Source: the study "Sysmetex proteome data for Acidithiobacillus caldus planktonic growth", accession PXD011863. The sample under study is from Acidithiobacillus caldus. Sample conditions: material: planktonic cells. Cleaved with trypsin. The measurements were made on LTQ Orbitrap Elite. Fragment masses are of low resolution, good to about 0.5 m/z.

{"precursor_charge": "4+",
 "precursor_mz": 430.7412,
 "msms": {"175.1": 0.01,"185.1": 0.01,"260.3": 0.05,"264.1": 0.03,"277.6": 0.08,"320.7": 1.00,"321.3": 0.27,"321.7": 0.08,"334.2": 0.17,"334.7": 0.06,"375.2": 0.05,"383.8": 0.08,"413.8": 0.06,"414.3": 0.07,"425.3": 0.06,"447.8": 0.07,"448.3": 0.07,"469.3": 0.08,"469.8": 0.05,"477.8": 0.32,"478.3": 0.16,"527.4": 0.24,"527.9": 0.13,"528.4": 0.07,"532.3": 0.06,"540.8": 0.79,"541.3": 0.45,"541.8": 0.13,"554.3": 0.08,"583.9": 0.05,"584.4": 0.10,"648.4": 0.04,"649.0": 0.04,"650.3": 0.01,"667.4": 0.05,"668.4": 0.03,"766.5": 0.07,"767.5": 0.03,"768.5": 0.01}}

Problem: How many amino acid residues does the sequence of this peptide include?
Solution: Length: 14 residues.

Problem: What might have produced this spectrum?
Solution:
#1 RMHELVQADLPVRR, very high, 99%

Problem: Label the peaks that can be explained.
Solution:
y(1): 175.1
a(2): 260.3
y(5)(2+): 320.7
b(5)(2+): 334.2
y(7)(2+): 413.8
b(3): 425.3
b(7)(2+): 447.8
y(8)(2+): 477.8
y(4) or y(9)(2+): 527.4
b(9)(2+): 540.8
b(4): 554.3
y(10)(2+): 583.9
y(11)(2+): 648.4
b(5): 667.4
b(5) 13C: 668.4
b(6): 766.5
b(6) 13C: 767.5

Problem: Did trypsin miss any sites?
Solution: 2 found, after R1 and R13.

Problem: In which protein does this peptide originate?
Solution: Threonine--tRNA ligase (thrS, A0A1E7YRR0), residues 123 to 136 (not unique: other genes encoding it, 1).